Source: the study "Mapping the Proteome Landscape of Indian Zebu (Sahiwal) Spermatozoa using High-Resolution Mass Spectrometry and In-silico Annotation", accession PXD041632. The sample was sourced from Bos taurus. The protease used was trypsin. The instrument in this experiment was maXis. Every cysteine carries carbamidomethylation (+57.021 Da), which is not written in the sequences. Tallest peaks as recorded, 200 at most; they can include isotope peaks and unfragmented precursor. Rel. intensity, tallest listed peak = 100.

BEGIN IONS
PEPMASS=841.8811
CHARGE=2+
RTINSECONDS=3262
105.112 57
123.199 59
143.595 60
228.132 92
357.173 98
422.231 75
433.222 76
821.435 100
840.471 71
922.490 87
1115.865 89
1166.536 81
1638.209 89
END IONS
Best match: LNECDETGGAFAGLTK (0.60)
Measured neutral mass: 1681.748 Da
Peaks accounted for:
b2 228.132
b3 357.173
y10 922.490